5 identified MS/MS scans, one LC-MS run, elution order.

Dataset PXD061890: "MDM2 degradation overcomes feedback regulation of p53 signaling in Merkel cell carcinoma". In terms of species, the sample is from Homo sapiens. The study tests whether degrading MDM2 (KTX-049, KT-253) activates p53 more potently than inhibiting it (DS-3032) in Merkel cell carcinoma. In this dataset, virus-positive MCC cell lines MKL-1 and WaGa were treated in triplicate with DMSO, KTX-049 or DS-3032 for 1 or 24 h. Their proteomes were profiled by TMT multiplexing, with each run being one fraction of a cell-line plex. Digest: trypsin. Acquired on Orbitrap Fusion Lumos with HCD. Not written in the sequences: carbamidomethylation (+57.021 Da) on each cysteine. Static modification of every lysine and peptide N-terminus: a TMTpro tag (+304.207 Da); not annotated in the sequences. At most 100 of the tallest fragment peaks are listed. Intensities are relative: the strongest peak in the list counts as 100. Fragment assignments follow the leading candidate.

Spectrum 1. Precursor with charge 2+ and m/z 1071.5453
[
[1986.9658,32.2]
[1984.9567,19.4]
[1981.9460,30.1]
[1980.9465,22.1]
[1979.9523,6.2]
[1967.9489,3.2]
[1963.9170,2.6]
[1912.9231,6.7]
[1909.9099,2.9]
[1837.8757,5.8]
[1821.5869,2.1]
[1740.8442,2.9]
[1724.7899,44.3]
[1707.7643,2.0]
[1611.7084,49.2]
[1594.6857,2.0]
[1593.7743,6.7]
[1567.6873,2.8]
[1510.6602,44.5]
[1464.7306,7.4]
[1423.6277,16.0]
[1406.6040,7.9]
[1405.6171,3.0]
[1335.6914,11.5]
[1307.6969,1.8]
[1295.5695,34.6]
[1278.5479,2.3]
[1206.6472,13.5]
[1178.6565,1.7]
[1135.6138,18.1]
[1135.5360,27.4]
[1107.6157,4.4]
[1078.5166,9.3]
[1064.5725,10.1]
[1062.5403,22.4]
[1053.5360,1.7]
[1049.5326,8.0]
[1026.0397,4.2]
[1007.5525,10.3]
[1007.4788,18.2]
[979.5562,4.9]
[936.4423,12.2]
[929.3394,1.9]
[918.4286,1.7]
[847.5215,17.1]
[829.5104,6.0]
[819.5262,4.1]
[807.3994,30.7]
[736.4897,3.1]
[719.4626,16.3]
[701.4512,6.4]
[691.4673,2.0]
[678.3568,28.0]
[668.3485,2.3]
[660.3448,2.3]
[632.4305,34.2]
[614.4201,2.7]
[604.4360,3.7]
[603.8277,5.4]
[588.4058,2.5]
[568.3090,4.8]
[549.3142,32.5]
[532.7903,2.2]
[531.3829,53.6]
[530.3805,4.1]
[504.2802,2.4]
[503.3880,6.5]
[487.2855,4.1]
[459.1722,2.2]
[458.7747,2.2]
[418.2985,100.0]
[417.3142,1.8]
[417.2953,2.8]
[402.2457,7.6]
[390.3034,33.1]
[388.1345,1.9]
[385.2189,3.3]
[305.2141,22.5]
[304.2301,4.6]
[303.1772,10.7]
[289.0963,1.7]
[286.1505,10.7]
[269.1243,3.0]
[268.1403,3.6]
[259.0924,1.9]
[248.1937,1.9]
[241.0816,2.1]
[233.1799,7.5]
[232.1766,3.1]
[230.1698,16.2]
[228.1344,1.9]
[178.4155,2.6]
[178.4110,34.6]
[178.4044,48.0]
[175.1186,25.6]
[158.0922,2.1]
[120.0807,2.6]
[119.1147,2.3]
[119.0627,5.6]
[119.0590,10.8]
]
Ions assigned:
120.0807	imm F
158.0922	y1-NH3
175.1186	y1
228.1344	int(VQ)
241.0816	int(EE-H2O)
259.0924	int(EE)
286.1505	y2-NH3
289.0963	int(QC)
303.1772	y2
305.2141	cleaved tag
385.2189	y3-NH3
388.1345	int(EEE)
390.3034	a1
402.2457	y3
418.2985	b1
459.1722	int(AEEE)
503.3880	a2
531.3829	b2
549.3142	y4
604.4360	a3
614.4201	b3-H2O
632.4305	b3
660.3448	y5-H2O
678.3568	y5
691.4673	a4
701.4512	b4-H2O
719.4626	b4
807.3994	y6
819.5262	a5
829.5104	b5-H2O
847.5215	b5
918.4286	y7-H2O
936.4423	y7
979.5562	a6
1007.4788	y8
1007.5525	b6
1062.5403	p-H2O++
1064.5725	b7
1078.5166	y9
1107.6157	a8
1135.5360	y10
1135.6138	b8
1178.6565	a9
1206.6472	b9
1278.5479	y11-NH3
1295.5695	y11
1307.6969	a10
1335.6914	b10
1405.6171	y12-H2O
1406.6040	y12-NH3
1423.6277	y12
1464.7306	b11
1510.6602	y13
1593.7743	b12
1594.6857	y14-NH3
1611.7084	y14
1707.7643	y15-NH3
1724.7899	y15
1740.8442	b13
Ranking: {"LLTSQCGAAEEEFVQR": "99%"}
Monoisotopic mass: 2141.0748 Da; Intensity explained: 72%

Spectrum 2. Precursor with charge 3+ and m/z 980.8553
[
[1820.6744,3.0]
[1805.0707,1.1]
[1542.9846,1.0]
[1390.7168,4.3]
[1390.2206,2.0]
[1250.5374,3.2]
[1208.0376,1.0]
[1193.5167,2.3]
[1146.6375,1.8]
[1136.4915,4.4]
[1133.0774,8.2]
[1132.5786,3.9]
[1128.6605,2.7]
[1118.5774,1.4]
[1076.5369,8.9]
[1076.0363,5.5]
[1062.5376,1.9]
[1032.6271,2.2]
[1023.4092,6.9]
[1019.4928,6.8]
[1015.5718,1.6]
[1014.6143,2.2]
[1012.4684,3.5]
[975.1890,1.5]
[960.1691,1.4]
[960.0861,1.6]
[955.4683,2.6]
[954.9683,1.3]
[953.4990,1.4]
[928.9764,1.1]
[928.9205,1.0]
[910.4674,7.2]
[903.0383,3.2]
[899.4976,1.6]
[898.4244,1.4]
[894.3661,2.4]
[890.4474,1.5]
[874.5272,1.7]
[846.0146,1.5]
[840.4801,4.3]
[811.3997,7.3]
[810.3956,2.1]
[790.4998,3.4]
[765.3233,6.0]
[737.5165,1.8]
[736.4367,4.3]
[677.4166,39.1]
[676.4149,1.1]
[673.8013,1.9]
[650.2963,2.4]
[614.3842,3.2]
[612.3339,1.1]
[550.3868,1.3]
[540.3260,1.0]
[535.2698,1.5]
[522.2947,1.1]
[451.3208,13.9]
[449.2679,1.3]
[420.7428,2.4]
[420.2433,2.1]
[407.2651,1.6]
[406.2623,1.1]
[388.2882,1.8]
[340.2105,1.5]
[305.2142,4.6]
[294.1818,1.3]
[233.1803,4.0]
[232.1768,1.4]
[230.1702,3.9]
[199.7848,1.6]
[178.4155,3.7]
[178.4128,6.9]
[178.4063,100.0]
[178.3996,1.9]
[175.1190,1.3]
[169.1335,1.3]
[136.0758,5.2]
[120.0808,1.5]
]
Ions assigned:
305.2142	cleaved tag
420.2433	b1
451.3208	y1
535.2698	b2
650.2963	b3
677.4166	y3
765.3233	b4
790.4998	y4
846.0146	y9++
874.5272	y10++
890.4474	b11++
894.3661	b5
903.0383	y11++
954.9683	b12++
955.4683	b12++ iso1
975.1890	p-NH3+++
1014.6143	y6-H2O
1019.4928	b13++
1023.4092	b6
1032.6271	y6
1076.0363	b14++
1076.5369	b14++ iso1
1132.5786	b15++
1133.0774	b15++ iso1
1136.4915	b7
1193.5167	b8
1250.5374	b9
1805.0707	y11
Ranking: {"DDDDEEIGGPKEELIPEK": "99%"}
Monoisotopic mass: 2939.5433 Da; Intensity explained: 40%

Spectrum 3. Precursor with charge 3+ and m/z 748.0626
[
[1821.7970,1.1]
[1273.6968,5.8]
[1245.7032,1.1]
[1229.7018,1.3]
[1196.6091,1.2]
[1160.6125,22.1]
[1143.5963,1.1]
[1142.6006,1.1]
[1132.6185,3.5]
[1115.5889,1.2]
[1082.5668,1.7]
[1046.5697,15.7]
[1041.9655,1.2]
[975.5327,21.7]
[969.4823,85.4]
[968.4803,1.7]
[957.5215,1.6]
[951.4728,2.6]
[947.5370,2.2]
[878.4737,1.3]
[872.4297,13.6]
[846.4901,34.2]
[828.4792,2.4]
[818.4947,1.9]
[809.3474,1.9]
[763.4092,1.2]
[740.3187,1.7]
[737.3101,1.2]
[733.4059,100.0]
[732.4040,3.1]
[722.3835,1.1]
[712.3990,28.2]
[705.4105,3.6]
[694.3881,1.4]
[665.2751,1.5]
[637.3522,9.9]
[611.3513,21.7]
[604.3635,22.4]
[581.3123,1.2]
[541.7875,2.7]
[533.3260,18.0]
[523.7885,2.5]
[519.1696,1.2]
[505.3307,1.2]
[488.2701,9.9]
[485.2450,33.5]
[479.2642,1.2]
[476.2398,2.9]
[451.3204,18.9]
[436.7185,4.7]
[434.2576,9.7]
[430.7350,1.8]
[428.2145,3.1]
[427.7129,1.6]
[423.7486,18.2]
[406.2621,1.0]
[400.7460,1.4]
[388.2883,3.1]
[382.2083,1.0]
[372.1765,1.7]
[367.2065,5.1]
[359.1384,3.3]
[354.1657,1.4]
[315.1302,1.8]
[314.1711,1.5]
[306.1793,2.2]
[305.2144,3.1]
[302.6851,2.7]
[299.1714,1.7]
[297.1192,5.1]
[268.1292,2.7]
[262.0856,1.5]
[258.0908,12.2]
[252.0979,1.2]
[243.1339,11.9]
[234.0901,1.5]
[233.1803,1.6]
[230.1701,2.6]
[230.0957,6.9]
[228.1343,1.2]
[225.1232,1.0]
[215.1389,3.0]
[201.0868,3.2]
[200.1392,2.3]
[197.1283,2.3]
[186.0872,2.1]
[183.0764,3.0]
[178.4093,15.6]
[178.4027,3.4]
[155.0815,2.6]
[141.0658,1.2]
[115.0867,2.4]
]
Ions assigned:
183.0764	int(AE-H2O)
186.0872	int(AN)
200.1392	int(NL-CO)
201.0868	int(AE)
215.1389	int(EL-CO)
225.1232	int(EL-H2O)
228.1343	int(NL)
230.0957	int(PC-CO)
234.0901	int(CT-CO)
243.1339	int(EL)
258.0908	int(PC)
262.0856	int(CT)
297.1192	int(EAN-H2O)
299.1714	int(ANL)
305.2144	cleaved tag
306.1793	y2++
314.1711	int(AEL)
315.1302	int(EAN)
354.1657	int(ELE-H2O)
359.1384	int(PCT)
372.1765	int(ELE)
406.2621	a1
427.7129	y4-H2O++
428.2145	int(LEAN)
434.2576	b1
436.7185	y4++
451.3204	y1
476.2398	y5-H2O++
485.2450	y5++
505.3307	a2
519.1696	int(PCTC)
533.3260	b2
541.7875	y6++
604.3635	b3
611.3513	y2
694.3881	y3-H2O
705.4105	a4
712.3990	y3
733.4059	b4
818.4947	a5
828.4792	b5-H2O
846.4901	b5
872.4297	y4
947.5370	a6
951.4728	y5-H2O
957.5215	b6-H2O
969.4823	y5
975.5327	b6
1046.5697	b7
1082.5668	y6
1132.6185	a8
1142.6006	b8-H2O
1143.5963	b8-NH3
1160.6125	b8
1196.6091	y7
1245.7032	a9
1273.6968	b9
Ranking: {"EVAELEANLPCTCK": "99%"}
Monoisotopic mass: 2241.1630 Da; Intensity explained: 83%

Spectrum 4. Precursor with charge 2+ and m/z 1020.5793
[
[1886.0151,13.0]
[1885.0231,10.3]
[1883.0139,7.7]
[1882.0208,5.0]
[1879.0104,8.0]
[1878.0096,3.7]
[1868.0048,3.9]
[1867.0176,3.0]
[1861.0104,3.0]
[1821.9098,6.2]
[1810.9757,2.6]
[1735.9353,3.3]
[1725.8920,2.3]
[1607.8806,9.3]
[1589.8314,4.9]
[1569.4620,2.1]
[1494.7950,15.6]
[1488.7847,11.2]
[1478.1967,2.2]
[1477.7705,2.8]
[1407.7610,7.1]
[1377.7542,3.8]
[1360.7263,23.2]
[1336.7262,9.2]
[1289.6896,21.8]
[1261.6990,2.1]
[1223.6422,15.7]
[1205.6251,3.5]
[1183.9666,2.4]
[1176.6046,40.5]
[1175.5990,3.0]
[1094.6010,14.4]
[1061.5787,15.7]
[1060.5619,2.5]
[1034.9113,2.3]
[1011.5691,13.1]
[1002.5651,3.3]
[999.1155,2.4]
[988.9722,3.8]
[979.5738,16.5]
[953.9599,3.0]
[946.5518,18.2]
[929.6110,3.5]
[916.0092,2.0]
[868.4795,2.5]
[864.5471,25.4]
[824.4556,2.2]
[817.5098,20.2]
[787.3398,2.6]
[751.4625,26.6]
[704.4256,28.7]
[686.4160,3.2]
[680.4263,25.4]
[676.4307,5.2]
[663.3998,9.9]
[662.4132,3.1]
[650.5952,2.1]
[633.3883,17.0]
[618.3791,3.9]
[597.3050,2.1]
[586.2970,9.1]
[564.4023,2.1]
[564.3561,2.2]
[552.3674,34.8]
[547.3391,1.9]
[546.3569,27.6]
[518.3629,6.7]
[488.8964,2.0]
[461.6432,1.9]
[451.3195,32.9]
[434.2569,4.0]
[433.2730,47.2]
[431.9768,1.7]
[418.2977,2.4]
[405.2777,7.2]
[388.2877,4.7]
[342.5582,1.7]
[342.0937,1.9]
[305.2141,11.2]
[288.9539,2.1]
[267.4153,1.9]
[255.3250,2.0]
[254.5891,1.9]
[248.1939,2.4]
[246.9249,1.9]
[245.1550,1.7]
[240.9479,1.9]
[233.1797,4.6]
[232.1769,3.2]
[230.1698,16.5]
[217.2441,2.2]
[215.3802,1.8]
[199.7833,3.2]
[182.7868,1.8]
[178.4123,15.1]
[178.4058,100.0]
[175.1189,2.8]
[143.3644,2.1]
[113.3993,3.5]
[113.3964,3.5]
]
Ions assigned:
305.2141	cleaved tag
405.2777	a1
433.2730	b1
451.3195	y1
518.3629	a2
546.3569	b2
552.3674	y2
633.3883	b3
662.4132	y3-H2O
663.3998	y3-NH3
676.4307	a4
680.4263	y3
686.4160	b4-H2O
704.4256	b4
751.4625	y4
817.5098	b5
864.5471	y5
946.5518	b6
979.5738	y6
1011.5691	p-H2O++
1061.5787	b7
1094.6010	y7
1176.6046	b8
1205.6251	y8-H2O
1223.6422	y8
1261.6990	a9
1289.6896	b9
1336.7262	y9
1360.7263	b10
1407.7610	y10
1477.7705	y11-NH3
1488.7847	b11
1494.7950	y11
1589.8314	b12
1607.8806	y12
Ranking: {"QISALEDDLAQTK": "99%"}
Monoisotopic mass: 2039.1396 Da; Intensity explained: 63%

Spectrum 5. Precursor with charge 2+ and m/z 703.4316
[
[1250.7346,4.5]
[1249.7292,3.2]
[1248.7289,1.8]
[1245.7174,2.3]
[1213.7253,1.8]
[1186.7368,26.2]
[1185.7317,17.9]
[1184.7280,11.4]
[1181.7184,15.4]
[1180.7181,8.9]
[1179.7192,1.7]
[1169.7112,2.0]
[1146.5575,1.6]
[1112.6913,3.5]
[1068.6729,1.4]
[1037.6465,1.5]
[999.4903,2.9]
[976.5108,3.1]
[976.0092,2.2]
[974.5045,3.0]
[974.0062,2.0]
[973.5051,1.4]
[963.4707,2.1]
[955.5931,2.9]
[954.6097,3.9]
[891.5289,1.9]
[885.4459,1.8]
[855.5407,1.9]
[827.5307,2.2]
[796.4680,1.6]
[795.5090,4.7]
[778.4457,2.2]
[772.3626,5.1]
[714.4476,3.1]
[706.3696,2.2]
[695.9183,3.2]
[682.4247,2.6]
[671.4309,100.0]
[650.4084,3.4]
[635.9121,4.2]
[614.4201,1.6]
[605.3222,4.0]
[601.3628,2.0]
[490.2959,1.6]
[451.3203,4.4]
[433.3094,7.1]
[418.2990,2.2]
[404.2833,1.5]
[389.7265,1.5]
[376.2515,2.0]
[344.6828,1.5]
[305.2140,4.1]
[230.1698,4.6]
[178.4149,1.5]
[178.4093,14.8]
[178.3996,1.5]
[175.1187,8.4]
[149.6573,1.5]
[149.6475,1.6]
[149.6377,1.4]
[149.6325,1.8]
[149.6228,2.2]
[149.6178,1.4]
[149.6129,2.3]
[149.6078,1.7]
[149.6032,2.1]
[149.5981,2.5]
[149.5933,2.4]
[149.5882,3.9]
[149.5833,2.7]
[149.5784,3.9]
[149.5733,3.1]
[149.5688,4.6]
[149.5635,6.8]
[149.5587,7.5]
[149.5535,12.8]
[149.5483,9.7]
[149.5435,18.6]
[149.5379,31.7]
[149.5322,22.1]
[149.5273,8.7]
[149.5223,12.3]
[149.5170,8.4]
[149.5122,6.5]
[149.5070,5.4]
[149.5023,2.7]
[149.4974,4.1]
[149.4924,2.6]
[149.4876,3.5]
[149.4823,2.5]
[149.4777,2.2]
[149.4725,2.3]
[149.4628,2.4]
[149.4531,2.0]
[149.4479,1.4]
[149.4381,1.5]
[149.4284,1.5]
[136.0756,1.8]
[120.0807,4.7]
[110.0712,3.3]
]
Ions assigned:
175.1187	y1
305.2140	cleaved tag
601.3628	b3-CH4SO
671.4309	p-CH4SO++
714.4476	b4-CH4SO
778.4457	b4
827.5307	b5-CH4SO
855.5407	y7
891.5289	b5
954.6097	y8
955.5931	b6-CH4SO
1068.6729	b7-CH4SO
1213.7253	b8-H2O
Ranking: {"M[+15.9949]VNLLQIVR": "90%"}
Monoisotopic mass: 1404.8447 Da; Intensity explained: 24%